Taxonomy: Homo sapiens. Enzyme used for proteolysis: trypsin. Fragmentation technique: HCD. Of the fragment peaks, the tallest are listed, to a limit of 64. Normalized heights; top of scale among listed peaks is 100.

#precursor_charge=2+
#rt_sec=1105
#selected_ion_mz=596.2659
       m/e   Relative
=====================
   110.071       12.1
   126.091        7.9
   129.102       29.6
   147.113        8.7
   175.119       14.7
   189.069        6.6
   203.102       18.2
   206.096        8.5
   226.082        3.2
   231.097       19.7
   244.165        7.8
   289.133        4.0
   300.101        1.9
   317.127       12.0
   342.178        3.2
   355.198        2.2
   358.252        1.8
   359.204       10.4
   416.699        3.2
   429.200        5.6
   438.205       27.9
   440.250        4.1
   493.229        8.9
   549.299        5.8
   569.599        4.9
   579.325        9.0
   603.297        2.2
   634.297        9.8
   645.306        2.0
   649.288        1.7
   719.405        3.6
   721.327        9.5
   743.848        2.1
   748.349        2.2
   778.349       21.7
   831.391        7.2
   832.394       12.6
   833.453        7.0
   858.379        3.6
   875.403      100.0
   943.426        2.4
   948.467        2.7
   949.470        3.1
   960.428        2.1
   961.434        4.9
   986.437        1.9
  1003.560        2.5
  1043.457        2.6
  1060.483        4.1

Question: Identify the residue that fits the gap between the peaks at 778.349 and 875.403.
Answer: The difference is 97.054, which corresponds to proline (P), residue mass 97.053.

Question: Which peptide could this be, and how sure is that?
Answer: MGQPGSGSMPSR (0.99)

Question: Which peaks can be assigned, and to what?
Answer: 175.119 is y1; 189.069 is b2; 289.133 is a3; 300.101 is b3-NH3; 317.127 is b3; 342.178 is y3-NH3; 359.204 is y3; 429.200 is y9-H2O^2+; 438.205 is y9^2+; 493.229 is y10-H2O^2+; 634.297 is y6; 721.327 is y7; 778.349 is y8; 858.379 is y9-NH3; 875.403 is y9; 986.437 is y10-NH3; 1043.457 is y11-NH3; 1060.483 is y11

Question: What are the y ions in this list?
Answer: y1, y3, y6, y7, y8, y9 and y11.

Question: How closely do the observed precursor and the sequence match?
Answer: The deviation from the calculated m/z of 596.2659 is 0.0 ppm.

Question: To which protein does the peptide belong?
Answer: Ataxin-2 (ATXN2, Q99700), residues 516 to 527.